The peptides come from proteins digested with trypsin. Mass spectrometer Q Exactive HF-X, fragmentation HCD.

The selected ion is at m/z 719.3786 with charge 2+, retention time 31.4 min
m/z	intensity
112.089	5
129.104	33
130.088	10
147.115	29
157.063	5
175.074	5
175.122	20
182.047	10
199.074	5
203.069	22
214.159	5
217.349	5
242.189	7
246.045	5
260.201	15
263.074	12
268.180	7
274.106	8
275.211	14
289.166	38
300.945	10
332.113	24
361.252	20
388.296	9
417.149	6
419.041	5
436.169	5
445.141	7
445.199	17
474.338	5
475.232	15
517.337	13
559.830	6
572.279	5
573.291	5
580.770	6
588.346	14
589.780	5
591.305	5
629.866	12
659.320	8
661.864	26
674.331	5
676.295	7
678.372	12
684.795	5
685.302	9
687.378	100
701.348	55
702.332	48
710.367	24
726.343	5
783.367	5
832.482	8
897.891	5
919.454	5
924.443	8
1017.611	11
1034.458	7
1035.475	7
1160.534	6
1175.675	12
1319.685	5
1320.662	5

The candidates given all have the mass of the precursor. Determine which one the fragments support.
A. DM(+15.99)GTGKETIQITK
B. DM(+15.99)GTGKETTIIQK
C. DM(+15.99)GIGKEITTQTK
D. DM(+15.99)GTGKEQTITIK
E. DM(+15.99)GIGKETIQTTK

Answer: D (DM(+15.99)GTGKEQTITIK).

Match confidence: high, 99%
Peak assignments: 147.115 y1 | 260.201 y2 | 361.252 y3 | 474.338 y4 | 832.482 y7 | 1017.611 y9 | 559.830 y10²⁺ | 1175.675 y11 | 588.346 y11²⁺ | 661.864 y12²⁺ | 263.074 b2 | 589.780 b11²⁺ | 129.104 y1-H2O | 130.088 y1-NH3 | 242.189 y2-H2O | 629.866 y12-CH4SO²⁺ | 199.074 b2-CH4SO | 1160.534 b11-H2O | 580.770 b11-H2O²⁺ | 687.378 precursor-CH4SO²⁺ | 710.367 precursor-H2O²⁺